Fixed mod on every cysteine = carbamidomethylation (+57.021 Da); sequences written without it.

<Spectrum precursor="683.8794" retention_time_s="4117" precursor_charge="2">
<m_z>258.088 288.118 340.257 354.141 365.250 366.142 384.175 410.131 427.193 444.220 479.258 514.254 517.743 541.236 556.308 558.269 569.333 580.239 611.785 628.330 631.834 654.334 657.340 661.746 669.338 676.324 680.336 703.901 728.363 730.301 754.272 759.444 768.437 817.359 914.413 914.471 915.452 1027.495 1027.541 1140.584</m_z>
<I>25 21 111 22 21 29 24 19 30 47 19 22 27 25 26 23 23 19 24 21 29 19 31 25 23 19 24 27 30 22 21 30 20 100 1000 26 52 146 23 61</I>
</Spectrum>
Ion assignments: y8+ 914.413, y9+ 1027.495, b3+ 340.257, y7+ 817.359, y10+ 1140.584, y4+ 444.220, y6+ 657.340, y4-NH3+ 427.193, y5-NH3+ 541.236, y5+ 558.269, y9++ 514.254
Top candidate: ILILPCVNPDGR
Posterior probability: 99%
Close rivals: -
Elemental formula: C60H103N17O17S | Monoisotopic mass: 1365.7439 Da | Intensity explained: 69% | Cleavages seen: 7 of 11 | Neutral mass: 1365.744 Da

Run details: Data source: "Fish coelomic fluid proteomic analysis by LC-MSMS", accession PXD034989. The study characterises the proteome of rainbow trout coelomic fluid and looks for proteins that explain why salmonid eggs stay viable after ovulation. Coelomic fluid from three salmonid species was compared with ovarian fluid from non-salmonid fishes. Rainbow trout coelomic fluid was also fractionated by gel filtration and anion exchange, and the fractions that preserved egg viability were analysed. Enzymatic digestion was performed using trypsin. For these measurements the instrument was timsTOF Pro.